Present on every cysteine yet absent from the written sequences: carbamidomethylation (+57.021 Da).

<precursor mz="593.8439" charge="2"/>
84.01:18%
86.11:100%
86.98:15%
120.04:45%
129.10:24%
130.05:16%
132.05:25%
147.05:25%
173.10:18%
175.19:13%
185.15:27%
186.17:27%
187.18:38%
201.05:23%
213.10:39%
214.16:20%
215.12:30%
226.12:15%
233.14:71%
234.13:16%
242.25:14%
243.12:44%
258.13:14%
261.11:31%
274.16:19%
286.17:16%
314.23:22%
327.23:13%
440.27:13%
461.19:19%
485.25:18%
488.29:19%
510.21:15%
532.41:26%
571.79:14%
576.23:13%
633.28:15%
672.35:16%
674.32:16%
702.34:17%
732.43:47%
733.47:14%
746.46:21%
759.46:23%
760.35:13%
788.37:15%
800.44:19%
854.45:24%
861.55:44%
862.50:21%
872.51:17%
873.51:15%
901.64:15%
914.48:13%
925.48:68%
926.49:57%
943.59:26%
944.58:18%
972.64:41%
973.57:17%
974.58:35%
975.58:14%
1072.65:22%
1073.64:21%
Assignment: SPTTPKSVKNK (confidence 90%)
Calculated monoisotopic mass: 1185.6717 Da | Precursor mass error: +1.3 ppm | From protein: Ras-specific guanine nucleotide-releasing factor 1 (RASGRF1, Q13972) | Location: 861-871 | Organism: Homo sapiens | Neutral mass: 1185.673 Da
What each peak is:
m/z 129.10: y1-18
m/z 147.05: y1
m/z 185.15: b2
m/z 243.12: y2-18
m/z 258.13: a3
m/z 261.11: y2
m/z 286.17: b3
m/z 488.29: y4
m/z 800.44: y7
m/z 901.64: y8

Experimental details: Biological source: Homo sapiens. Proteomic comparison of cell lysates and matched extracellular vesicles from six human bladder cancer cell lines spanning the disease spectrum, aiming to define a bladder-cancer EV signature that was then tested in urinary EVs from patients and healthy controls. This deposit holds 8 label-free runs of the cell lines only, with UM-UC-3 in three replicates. Enzymatic digestion was performed using trypsin. These are HCD spectra acquired on Orbitrap Eclipse. Expect fragment mass errors of up to 0.5 m/z.